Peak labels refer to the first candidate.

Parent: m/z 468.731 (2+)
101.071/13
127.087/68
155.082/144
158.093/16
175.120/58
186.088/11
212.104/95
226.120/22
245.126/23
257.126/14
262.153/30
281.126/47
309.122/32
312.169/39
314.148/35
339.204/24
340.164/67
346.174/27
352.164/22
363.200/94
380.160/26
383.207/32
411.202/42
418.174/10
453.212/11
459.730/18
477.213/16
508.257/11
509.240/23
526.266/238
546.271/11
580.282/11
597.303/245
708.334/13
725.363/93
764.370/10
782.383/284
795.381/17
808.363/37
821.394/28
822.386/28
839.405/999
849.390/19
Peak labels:
m/z 175.120: y1+
m/z 262.153: y2+
m/z 725.363: y7+
m/z 782.383: y8+
m/z 839.405: y9+
m/z 155.082: b2+
m/z 212.104: b3+
m/z 158.093: y1-NH3+
m/z 245.126: y2-NH3+
m/z 708.334: y7-NH3+
m/z 764.370: y8-H2O+
m/z 821.394: y9-H2O+
m/z 822.386: y9-NH3+
m/z 411.202: y9-H2O++
m/z 127.087: a2+
m/z 459.730: precursor-H2O++
Interpretation: PGGGYATASR
Estimated confidence: 0.55
Not ruled out: PGGGAYTASR 0.45
These differ by one swap of neighbours.
Neutral mass: 935.447 Da

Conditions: The sample comes from Pyropia haitanensis. Recorded for this sample: material: thalli; treatment: desiccation to 5% relative water content. Protease for the digest: trypsin. MS/MS on Orbitrap Fusion Lumos, fragmentation by HCD.